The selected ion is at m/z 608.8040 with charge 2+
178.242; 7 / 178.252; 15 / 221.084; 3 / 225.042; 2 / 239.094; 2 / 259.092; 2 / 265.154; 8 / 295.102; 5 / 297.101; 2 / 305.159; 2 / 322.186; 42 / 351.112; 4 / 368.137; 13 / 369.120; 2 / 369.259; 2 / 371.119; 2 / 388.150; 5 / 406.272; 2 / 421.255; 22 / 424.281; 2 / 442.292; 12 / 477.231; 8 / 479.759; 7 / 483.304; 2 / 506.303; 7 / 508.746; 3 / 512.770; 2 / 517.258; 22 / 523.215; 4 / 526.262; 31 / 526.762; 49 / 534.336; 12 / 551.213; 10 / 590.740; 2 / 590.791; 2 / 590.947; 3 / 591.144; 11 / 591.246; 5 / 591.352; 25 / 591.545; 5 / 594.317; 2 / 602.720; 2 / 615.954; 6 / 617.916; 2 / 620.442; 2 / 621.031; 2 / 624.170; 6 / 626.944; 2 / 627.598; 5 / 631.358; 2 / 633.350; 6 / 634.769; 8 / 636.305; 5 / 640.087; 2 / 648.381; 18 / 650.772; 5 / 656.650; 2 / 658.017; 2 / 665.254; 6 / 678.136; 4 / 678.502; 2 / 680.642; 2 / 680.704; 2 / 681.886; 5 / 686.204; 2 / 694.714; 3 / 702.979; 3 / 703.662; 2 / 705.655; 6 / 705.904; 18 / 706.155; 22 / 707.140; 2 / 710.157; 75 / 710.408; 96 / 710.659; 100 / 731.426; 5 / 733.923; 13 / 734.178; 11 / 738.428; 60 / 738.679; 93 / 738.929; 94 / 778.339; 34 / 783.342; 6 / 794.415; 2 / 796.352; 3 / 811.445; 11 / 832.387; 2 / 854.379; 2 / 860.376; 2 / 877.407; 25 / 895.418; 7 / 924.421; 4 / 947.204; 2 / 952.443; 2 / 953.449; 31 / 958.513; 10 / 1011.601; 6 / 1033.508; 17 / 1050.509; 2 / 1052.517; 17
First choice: EEFYNLVRF, probability 0.99
Precursor error: +0.8 ppm
Matched intensity: 23%
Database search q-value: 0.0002
Protein's organism: Homo sapiens
Stretches of unproven order: none
Annotation:
b2 259.092
y2-NH3 305.159
y2 322.186
int. LVR 369.259
b3-H2O 388.150
y3 421.255
y7++ 479.759
int. NLVR 483.304
b8-H2O++ 517.258
b8++ 526.262
y4 534.336
b4-H2O 551.213
y5-NH3 631.358
y5 648.381
b5-H2O 665.254
b6-H2O 778.339
y6-NH3 794.415
b6 796.352
y6 811.445
b7-H2O 877.407
b7 895.418
y7 958.513
b8-H2O 1033.508

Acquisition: Organism(s): Homo sapiens. Sample details: material: CD34-enriched hematopoietic progenitor cells from mobilized blood; clinical group: benign (no hematological malignancy); extract: HLA class I peptides (W6/32 immunoaffinity); method: nano-LC-MS/MS, Orbitrap Fusion Lumos, CID, positive. These peptides were analyzed without prior protease digestion. How were the ions fragmented? By CID.